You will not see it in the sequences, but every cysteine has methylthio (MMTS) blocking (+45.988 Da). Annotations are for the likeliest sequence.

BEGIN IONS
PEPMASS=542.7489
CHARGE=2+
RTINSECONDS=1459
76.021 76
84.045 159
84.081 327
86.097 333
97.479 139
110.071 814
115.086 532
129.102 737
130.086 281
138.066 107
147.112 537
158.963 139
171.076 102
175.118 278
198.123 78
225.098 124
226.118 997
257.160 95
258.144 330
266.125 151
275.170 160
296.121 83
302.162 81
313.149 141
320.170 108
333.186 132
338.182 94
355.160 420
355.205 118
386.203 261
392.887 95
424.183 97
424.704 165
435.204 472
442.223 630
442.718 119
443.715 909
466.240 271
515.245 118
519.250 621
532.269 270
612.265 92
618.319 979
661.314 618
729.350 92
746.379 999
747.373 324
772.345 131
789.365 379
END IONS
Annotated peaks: y1 147.11; y2 275.17; y4 532.27; y5 661.31; y6 789.37; y7^2+ 443.72; b3 296.12; b4 424.18; y1-H2O 129.10; y1-NH3 130.09; y2-H2O 257.16; y2-NH3 258.14; y3-H2O 386.20; y4-NH3 515.25; y6-NH3 772.35; y7-NH3^2+ 435.20; a1 84.05; a2 171.08; SPQ internal 313.15; PQE internal 355.16; immonium K-NH3 84.08
Putative IDs:
#1 [-17.0265]-QSPQEQEQK (confident, 99%)
Modifications: cyclisation to pyroglutamate on the N-terminus
Intensity explained: 43%
Backbone bonds with an ion: 6 of 8
Source protein: High-affinity glutamine permease (GNP1, P48813)
Residues: 133-141
Further peaks fit a co-eluting peptide: LSHQVGEASR [z=2] - y1 175.12; y3 333.19; b3 338.18; b4 466.24; y5 519.25; y6 618.32; y7 746.38

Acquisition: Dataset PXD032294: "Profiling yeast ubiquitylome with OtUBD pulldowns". The sample originates from Saccharomyces cerevisiae. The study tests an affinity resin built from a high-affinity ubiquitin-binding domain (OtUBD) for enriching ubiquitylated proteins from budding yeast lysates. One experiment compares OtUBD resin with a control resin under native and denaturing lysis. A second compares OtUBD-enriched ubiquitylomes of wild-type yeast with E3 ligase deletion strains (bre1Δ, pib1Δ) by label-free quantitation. Recorded for this sample: material: whole cell lysate, affinity pulldown eluate; medium: YPD; time: mid-exponential phase. Digested with trypsin. Measured on Q Exactive.